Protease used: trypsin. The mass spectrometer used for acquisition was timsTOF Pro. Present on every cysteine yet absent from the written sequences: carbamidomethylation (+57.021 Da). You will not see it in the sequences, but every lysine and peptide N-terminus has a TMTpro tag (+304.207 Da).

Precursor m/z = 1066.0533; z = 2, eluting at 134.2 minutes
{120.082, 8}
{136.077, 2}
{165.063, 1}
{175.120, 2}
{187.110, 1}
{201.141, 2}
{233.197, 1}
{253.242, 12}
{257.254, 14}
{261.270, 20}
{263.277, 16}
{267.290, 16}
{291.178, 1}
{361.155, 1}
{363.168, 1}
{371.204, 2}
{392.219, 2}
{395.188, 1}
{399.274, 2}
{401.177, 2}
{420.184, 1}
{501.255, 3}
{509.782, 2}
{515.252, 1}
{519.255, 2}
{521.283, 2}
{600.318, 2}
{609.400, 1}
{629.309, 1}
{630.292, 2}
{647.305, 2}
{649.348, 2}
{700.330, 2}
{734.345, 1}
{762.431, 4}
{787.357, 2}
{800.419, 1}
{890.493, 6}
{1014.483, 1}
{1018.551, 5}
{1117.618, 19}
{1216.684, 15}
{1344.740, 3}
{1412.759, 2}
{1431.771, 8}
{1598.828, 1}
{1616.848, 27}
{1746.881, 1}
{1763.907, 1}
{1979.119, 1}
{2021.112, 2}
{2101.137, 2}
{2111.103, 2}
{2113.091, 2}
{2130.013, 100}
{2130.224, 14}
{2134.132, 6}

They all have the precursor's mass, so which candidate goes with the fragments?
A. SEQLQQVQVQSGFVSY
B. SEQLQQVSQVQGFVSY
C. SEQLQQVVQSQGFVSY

Best fit: C

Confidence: 99%
Assignments: 120.082 imm. F; 136.077 imm. Y; 401.177 int. QSQG; 420.184 int. SQGF; 515.252 y4; 521.283 b2; 649.348 b3; 700.330 y6; 762.431 b4; 787.357 y7; 890.493 b5; 1014.483 y9; 1018.551 b6; 1117.618 b7; 1216.684 b8; 1344.740 b9; 1431.771 b10; 1598.828 b12-18; 1616.848 b12; 1746.881 b13-17; 1763.907 b13